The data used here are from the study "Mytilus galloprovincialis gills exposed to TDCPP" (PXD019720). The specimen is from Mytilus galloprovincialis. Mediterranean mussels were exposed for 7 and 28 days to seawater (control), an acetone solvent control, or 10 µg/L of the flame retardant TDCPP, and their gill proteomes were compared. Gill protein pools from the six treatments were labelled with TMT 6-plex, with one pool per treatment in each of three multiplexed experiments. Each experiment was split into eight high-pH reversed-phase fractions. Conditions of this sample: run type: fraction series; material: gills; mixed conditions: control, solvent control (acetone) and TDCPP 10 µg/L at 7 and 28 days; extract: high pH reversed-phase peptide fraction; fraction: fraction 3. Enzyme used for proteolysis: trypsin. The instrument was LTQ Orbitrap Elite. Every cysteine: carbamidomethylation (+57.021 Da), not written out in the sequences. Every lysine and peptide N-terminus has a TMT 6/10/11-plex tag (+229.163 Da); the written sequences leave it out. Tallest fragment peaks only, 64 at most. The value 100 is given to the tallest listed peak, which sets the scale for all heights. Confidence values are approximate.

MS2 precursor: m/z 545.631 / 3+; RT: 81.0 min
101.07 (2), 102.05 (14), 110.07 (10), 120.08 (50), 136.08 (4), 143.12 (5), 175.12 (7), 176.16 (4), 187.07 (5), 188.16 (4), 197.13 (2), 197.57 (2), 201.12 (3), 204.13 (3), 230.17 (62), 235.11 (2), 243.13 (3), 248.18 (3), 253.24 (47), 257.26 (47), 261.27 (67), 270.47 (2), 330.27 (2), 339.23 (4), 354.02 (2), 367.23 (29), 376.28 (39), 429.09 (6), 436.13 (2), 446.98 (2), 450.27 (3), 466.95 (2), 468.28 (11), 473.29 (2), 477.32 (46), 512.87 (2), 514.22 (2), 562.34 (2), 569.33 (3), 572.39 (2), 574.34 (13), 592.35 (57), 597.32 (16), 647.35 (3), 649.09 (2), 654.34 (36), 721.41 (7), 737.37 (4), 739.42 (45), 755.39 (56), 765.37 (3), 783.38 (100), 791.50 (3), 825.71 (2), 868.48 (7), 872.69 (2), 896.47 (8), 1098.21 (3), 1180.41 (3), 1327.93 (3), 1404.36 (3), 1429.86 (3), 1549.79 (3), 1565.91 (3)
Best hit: HTEGEIFDTK [confident]
Bonds covered: 9 of 9 | Order taken from the database: none
Marked peaks: 376.28 = y(1) +K | 477.32 = y(2) +T | 592.35 = y(3) +D | 739.42 = y(4) +F | 367.23 = b(1) +H | 468.28 = b(2) +T | 597.32 = b(3) +E | 654.34 = b(4) +G | 783.38 = b(5) +E | 896.47 = b(6) +I | 574.34 = y(3)-H2O | 721.41 = y(4)-H2O | 450.27 = b(2)-H2O | 765.37 = b(5)-H2O | 339.23 = a(1) | 569.33 = a(3) | 755.39 = a(5) | 868.48 = a(6) | 187.07 = internal EG | 243.13 = internal EI | 102.05 = Imm-E | 110.07 = Imm-H | 120.08 = Imm-F | 230.17 = intact tag